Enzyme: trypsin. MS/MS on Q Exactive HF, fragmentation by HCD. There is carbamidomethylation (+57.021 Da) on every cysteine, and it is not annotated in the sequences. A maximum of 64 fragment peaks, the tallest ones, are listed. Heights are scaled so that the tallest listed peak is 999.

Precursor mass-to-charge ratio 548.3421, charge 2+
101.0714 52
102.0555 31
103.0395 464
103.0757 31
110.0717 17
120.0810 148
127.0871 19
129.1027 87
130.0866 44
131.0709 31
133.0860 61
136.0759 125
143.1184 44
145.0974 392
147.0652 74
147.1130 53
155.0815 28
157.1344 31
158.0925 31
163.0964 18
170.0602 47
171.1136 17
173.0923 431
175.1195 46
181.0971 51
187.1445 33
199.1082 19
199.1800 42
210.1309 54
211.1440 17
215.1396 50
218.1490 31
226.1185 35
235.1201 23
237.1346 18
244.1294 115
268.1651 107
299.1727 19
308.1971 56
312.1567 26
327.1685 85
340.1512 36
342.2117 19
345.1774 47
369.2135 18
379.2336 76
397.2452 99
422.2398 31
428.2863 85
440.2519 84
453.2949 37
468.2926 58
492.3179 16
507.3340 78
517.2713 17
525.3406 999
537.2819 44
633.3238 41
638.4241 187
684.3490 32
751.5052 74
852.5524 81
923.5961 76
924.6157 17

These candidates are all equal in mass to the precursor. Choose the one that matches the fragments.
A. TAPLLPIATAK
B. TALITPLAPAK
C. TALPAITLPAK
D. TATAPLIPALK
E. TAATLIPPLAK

Chosen: E (TAATLIPPLAK). Ion matches (b and y): 4 for A, 4 for B, 5 for C, 6 for D and 11 for E.

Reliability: near certain, 99%
Assignments: 147.1130 y1, 218.1490 y2, 428.2863 y4, 525.3406 y5, 638.4241 y6, 751.5052 y7, 852.5524 y8, 923.5961 y9, 173.0923 b2, 244.1294 b3, 345.1774 b4, 129.1027 y1-H2O, 130.0866 y1-NH3, 453.2949 y9-H2O²⁺, 155.0815 b2-H2O, 226.1185 b3-H2O, 327.1685 b4-H2O, 440.2519 b5-H2O, 145.0974 a2, 187.1445 internal TL-CO, 211.1440 internal IP, 215.1396 internal TL, 308.1971 internal IPP, 379.2336 internal PPLA